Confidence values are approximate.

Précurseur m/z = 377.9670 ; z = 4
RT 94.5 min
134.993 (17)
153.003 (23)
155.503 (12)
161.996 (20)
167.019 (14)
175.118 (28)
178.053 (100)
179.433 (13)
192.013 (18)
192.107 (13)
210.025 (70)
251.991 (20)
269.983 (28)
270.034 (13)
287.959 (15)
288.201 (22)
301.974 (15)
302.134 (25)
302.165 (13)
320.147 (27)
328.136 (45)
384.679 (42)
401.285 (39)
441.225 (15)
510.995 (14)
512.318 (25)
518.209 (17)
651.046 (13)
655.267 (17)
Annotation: y1 +R 175.118 | y2 +I 288.201 | y3 +L 401.285 | b4 518.209 | b5 +H 655.267 | b5++ 328.136 | b6++ +L 384.679 | b7++ +L 441.225 | y4-NH3 512.318
Proposed sequence: HHQDHLLVQLIR
ID confidence: 99%
Could also be: none in contention
PTMs: none; Theoretical neutral mass: 1507.8372 Da; Mass error: +1.1 ppm; Intensity explained: 34%; Bonds covered: 7 of 11; Observed mass: 1507.839 Da; Residues the ladder does not order: H1-D4, V8-Q9

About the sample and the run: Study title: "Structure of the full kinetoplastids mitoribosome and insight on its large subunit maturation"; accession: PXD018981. Species listed for the study: Leishmania tarentolae and Trypanosoma cruzi cruzi. The sample was digested using trypsin. Source instrument: Q Exactive.